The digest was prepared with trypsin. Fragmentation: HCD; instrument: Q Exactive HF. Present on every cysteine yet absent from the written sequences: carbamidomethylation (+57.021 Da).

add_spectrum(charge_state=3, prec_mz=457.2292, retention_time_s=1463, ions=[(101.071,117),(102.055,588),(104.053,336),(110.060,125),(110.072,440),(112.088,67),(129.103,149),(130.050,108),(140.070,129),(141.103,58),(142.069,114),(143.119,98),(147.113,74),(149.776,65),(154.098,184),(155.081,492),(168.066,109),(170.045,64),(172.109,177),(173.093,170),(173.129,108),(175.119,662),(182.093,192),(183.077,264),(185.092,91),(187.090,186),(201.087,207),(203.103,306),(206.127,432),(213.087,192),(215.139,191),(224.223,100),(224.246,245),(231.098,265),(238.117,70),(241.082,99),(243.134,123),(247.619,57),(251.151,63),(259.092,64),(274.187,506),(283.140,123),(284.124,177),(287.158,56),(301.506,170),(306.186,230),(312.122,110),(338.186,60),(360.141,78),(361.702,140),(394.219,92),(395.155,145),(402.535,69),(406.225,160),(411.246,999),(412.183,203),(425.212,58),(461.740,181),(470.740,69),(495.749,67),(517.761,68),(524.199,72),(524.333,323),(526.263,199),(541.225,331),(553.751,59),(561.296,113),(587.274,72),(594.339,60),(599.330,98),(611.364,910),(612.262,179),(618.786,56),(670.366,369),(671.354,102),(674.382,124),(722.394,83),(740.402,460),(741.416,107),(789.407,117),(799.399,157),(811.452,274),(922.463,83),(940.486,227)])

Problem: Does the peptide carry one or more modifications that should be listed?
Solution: No, none.

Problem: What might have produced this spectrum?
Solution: QATEEAESLHVR (almost certain)

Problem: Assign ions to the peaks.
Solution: {"175.119": "y1 +R", "274.187": "y2 +V", "411.246": "y3 +H", "206.127": "y3^2", "524.333": "y4 +L", "611.364": "y5 +S", "306.186": "y5^2", "740.402": "y6 +E", "406.225": "y7^2 +A", "940.486": "y8 +E", "394.219": "y3-17", "594.339": "y5-17", "722.394": "y6-18", "361.702": "y6-18^2", "461.740": "y8-18^2", "526.263": "y9-18^2", "182.093": "b2-18", "183.077": "b2-17", "283.140": "b3-18", "284.124": "b3-17", "412.183": "b4-18", "541.225": "b5-18", "612.262": "b6-18", "101.071": "a1", "172.109": "a2", "155.081": "int. AT-18", "173.093": "int. AT", "201.087": "int. EA", "203.103": "int. TE-28", "213.087": "int. TE-18", "231.098": "int. TE", "241.082": "int. EE-18", "251.151": "int. LH", "259.092": "int. EE", "360.141": "int. TEE", "102.055": "imm. E", "110.072": "imm. H", "112.088": "imm. R-17"}

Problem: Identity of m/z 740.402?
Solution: The peak at m/z 740.402 is assigned to y6, which represents the last 6 residues (ESLHVR), charge 1+.

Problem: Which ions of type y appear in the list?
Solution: y1, y2, y3, y4, y5, y6, y7 and y8.